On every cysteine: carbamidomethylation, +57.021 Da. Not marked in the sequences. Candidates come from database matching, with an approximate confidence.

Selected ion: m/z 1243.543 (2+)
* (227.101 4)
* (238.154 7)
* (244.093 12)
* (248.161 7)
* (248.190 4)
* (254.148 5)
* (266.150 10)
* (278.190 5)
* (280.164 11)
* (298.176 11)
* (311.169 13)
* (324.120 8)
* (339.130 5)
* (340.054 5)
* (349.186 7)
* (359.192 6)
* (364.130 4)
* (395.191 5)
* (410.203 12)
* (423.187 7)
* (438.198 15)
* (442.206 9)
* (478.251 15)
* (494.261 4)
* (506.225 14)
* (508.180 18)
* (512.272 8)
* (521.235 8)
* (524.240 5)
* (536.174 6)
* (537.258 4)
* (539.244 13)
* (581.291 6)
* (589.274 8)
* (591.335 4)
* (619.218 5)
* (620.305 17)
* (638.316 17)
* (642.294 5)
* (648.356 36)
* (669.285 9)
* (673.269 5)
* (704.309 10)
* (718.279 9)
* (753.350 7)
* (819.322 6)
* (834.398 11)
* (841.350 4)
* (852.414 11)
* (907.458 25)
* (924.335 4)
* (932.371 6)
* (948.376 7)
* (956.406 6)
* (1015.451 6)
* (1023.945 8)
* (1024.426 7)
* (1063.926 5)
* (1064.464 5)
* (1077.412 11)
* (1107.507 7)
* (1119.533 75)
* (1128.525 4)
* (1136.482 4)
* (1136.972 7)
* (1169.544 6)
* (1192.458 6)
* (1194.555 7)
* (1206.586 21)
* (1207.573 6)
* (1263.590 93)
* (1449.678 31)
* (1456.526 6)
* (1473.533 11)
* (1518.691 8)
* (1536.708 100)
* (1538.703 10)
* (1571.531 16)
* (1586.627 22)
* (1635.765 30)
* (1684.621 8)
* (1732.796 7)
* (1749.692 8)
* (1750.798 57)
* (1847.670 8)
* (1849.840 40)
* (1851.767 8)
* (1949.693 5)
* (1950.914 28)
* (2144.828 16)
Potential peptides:
#1 GDS[+79.9663]PVTVDVSWGSPDCVGLTETK	near certain, 99%
Calculated monoisotopic mass: 2485.0720 Da; Species: Homo sapiens; Precursor neutral mass: 2485.071 Da; Order taken from the database: G1-S3, P4-V5, T6-V7, G12-S13, P14-D15, C16-V17, T20-E21, T22-K23
Annotated peaks:
y14 1536.708
y12 1263.590
y10 1119.533
y16 1750.798
y6 648.356
y13 1449.678
y15 1635.765
y18 1950.914
y8 907.458
a5 508.180
b7-H3PO4 638.316
y4 478.251
b5-H3PO4 438.198
b6-H3PO4 539.244
internal PVT-H2O 280.164
internal PVT 298.176
b9-H3PO4 852.414
b7-H2O 718.279
internal PVTVD 512.272
y14-H2O 1518.691
prec-H3PO4^2 1194.555
y16-H2O 1732.796
y2 248.161
b8-H3PO4 753.350
b9-H2O 932.371
b5 536.174
y3-H2O 359.192
b4-H3PO4 339.130
b3 340.054
internal PDCVGL 642.294
b6-H2O 619.218
y5 591.335
internal S[+79.9663]PV 364.130

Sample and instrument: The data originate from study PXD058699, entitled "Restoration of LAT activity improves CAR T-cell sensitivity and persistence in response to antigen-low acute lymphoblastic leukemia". The material is from Homo sapiens. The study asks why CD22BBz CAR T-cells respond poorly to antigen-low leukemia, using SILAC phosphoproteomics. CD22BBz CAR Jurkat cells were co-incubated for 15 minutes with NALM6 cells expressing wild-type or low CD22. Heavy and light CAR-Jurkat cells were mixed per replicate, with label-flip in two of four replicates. The peptides come from proteins digested with trypsin. What were the spectra measured on? Q Exactive HF-X. Fragments with a clear isotope pattern were recalculated as singly charged ions.